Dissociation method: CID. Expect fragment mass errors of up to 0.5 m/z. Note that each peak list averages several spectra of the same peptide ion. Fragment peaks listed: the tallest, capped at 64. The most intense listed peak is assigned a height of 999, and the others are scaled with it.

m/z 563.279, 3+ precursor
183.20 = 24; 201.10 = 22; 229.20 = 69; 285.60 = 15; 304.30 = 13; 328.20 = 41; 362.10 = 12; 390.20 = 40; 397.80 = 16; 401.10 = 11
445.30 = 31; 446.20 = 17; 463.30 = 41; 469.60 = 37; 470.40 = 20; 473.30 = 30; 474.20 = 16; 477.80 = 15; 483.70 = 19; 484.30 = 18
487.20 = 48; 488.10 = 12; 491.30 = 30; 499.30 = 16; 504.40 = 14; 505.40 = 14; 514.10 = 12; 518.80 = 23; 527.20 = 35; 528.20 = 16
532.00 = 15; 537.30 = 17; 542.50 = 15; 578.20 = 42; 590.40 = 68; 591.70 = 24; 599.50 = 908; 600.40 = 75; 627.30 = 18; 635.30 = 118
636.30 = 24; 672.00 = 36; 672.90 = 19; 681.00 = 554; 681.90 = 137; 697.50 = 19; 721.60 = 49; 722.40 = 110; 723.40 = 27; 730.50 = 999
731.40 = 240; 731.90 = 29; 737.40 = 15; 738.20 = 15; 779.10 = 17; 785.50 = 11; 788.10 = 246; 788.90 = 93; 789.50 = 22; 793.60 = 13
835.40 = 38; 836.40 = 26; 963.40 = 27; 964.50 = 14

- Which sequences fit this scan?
  LDVYPHQLSGGMSQR (high)

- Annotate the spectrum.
  y3 at 390.20; y5 at 578.20; y6 at 635.30; y7 at 722.40; y9 at 963.40; y11(2+) at 599.50; y12(2+) at 681.00; y13(2+) at 730.50; y14(2+) at 788.10; b2 at 229.20; b3 at 328.20; b4 at 491.30; b9(2+) at 527.20; y11-H2O(2+) at 590.40; a2 at 201.10; a4 at 463.30; y6 iso1 at 636.30; y7 iso1 at 723.40; y9 iso1 at 964.50

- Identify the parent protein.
  Dipeptide transport ATP-binding protein DppD (dppD, P0AAG0), residues 147 to 161.

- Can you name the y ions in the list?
  y3, y5, y6, y7, y9, y11, y12, y13 and y14.